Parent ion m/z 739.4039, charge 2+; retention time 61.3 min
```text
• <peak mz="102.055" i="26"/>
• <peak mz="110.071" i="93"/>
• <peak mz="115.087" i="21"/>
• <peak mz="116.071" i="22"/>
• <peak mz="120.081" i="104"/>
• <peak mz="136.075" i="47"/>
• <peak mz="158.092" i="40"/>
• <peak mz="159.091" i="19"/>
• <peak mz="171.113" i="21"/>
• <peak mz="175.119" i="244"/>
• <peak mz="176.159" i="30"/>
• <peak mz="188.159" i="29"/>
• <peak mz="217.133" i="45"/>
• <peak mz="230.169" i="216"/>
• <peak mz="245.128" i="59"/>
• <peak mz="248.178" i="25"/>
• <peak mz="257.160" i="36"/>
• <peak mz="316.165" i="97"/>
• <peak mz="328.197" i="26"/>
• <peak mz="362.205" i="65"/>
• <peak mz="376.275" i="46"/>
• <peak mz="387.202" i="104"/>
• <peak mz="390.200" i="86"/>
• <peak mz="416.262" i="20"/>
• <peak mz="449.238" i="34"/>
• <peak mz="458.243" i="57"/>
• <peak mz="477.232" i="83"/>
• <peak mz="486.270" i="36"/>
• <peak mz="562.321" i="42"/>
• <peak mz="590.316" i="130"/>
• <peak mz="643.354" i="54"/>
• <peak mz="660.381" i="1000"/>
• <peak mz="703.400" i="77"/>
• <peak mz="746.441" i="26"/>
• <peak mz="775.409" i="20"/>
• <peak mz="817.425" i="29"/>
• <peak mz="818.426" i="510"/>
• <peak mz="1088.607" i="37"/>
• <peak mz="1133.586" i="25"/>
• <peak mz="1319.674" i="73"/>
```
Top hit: [TMT6plex]-C[Carbamidomethyl]SLLDPFAAVR
Match confidence: 99%
Modified residues: a TMT 6/10/11-plex tag on the N-terminus and carbamidomethylation on C1 | Molecular formula: C63[13C]4H109N16[15N]O18S | Calculated monoisotopic mass: 1476.7962 Da | Share of listed intensity explained: 86% | From protein: Dynein axonemal assembly factor 5 (DNAAF5, Q86Y56) | Position in protein: 173-183 | Residues whose order the peaks leave open: P6-F7, A9-V10
Assignments:
```text
• <peak mz="102.055" i="26"/> unknown
• <peak mz="110.071" i="93"/> unknown
• <peak mz="115.087" i="21"/> unknown
• <peak mz="116.071" i="22"/> unknown
• <peak mz="120.081" i="104"/> imm F
• <peak mz="136.075" i="47"/> unknown
• <peak mz="158.092" i="40"/> y1-NH3
• <peak mz="159.091" i="19"/> unknown
• <peak mz="171.113" i="21"/> internal-AV
• <peak mz="175.119" i="244"/> y1
• <peak mz="176.159" i="30"/> unknown
• <peak mz="188.159" i="29"/> unknown
• <peak mz="217.133" i="45"/> internal-PF-CO
• <peak mz="230.169" i="216"/> cleaved tag
• <peak mz="245.128" i="59"/> internal-PF
• <peak mz="248.178" i="25"/> unknown
• <peak mz="257.160" i="36"/> y2-NH3
• <peak mz="316.165" i="97"/> internal-PFA
• <peak mz="328.197" i="26"/> y3-NH3
• <peak mz="362.205" i="65"/> a1
• <peak mz="376.275" i="46"/> unknown
• <peak mz="387.202" i="104"/> internal-PFAA
• <peak mz="390.200" i="86"/> b1
• <peak mz="416.262" i="20"/> y4
• <peak mz="449.238" i="34"/> a2
• <peak mz="458.243" i="57"/> unknown
• <peak mz="477.232" i="83"/> b2
• <peak mz="486.270" i="36"/> internal-PFAAV
• <peak mz="562.321" i="42"/> a3
• <peak mz="590.316" i="130"/> b3
• <peak mz="643.354" i="54"/> y6-NH3
• <peak mz="660.381" i="1000"/> y6
• <peak mz="703.400" i="77"/> b4
• <peak mz="746.441" i="26"/> unknown
• <peak mz="775.409" i="20"/> y7
• <peak mz="817.425" i="29"/> unknown
• <peak mz="818.426" i="510"/> b5
• <peak mz="1088.607" i="37"/> y10
• <peak mz="1133.586" i="25"/> b8
• <peak mz="1319.674" i="73"/> unknown
```

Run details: The material is from Homo sapiens. Experimental condition: strain: A549; material: cells; time: 3 days after transfection; medium: DMEM with 10% fetal calf serum; mixed conditions: siControl and siKMT9alpha knock-down, 4 replicates each. Digestion of the proteins employed trypsin. The fragmentation method was HCD, and the measurements were made on Q Exactive.